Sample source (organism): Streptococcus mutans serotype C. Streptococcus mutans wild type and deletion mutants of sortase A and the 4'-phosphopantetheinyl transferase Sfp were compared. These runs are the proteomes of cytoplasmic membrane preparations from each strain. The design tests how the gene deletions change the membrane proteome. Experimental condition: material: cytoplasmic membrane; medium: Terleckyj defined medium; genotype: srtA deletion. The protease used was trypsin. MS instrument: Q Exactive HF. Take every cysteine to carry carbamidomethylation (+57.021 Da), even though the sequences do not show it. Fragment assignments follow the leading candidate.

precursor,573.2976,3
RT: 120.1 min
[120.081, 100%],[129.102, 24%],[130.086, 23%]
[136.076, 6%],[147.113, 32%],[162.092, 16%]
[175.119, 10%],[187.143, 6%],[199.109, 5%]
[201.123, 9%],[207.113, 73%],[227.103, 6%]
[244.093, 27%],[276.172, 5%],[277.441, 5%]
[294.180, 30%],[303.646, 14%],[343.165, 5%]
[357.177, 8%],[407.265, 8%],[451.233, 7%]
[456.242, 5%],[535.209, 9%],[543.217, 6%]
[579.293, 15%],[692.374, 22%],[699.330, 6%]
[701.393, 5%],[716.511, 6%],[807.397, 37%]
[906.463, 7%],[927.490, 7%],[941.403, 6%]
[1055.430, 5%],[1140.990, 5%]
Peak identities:
m/z 175.119: y1
m/z 451.233: y3
m/z 579.293: y4
m/z 692.374: y5
m/z 807.397: y6
m/z 906.463: y7
m/z 244.093: b2
m/z 357.177: b3
m/z 699.330: b6
m/z 120.081: immonium F
Top candidate: DQLLNDLVDIQFER
Conf.: high, 99%
Mods: none; Theoretical neutral mass: 1716.8683 Da; Precursor error: +1.6 ppm